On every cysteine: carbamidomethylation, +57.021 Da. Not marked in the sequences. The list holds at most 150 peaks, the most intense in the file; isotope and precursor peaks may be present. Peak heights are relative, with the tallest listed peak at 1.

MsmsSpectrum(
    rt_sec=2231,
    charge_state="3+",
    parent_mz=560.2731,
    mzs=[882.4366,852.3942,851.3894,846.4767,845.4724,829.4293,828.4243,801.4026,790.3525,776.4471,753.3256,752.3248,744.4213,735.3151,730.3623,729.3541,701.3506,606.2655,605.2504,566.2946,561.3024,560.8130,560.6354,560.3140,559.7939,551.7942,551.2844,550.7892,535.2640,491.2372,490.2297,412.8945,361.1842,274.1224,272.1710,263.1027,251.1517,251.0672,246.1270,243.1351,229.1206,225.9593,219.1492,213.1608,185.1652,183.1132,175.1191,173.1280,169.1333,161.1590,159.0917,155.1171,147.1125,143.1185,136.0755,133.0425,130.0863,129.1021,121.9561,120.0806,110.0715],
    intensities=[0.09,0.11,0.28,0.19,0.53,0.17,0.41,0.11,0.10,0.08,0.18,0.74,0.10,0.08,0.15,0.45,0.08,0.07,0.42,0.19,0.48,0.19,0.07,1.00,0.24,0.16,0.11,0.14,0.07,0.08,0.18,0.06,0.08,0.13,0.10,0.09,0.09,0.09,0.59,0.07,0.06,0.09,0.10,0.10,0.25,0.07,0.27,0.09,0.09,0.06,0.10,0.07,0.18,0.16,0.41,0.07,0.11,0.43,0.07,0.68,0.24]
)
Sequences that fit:
1) LHSVEYVVFDEADR: 0.99
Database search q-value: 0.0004 | Precursor neutral mass: 1677.797 Da | Residues the ladder does not order: L1-H2, S3-E5, A12-D13
Fragment matches:
175.12 y(1) +R
361.18 y(3) +AD
490.23 y(4) +E
605.25 y(5) +D
752.32 y(6) +F
851.39 y(7) +V
251.15 b(2) +LH
566.29 b(5) +SVE
729.35 b(6) +Y
828.42 b(7) +V
229.12 VE internal
263.10 FD internal
110.07 Imm-H
120.08 Imm-F
136.08 Imm-Y
491.24 y(4) 13C
730.36 b(6) 13C
753.33 y(6) 13C
829.43 b(7) 13C
852.39 y(7) 13C

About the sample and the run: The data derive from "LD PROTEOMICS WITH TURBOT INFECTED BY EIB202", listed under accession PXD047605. The sample is from Scophthalmus maximus. The sample: material: liver lipid droplets; time: 48 hours post-injection; treatment: PBS injection (control). The proteins underwent trypsin digestion. MS2 spectra: HCD, acquired on Q Exactive HF.